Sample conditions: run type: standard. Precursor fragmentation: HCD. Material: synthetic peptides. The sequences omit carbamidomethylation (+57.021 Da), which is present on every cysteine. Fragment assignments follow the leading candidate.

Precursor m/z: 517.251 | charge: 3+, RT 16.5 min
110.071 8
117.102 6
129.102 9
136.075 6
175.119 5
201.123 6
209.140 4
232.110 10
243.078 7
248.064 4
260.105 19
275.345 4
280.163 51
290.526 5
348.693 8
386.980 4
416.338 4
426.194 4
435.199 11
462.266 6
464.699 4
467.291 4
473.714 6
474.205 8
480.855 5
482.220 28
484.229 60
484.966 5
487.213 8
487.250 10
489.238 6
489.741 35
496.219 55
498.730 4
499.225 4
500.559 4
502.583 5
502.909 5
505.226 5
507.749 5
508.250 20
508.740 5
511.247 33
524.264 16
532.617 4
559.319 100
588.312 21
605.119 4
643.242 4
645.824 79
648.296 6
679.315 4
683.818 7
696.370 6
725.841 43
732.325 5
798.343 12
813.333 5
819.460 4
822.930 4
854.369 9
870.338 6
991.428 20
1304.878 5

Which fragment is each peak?
y1 at 175.119 | y4 at 462.266 | y5 at 559.319 | y5^2 at 280.163 | y6^2 at 348.693 | y9^2 at 524.264 | y10^2 at 588.312 | y11^2 at 645.824 | y12^2 at 725.841 | y12^3 at 484.229 | b2 at 260.105 | b7 at 854.369 | b8 at 991.428 | b8^2 at 496.219 | b8-H2O^2 at 487.213 | b12-H2O^2 at 679.315 | a2 at 232.110 | prec-H2O^3 at 511.247 | SL internal at 201.123 | immonium H at 110.071 | immonium Y at 136.075

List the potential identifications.
VCDKSYTHPSSLR
P(correct): 0.99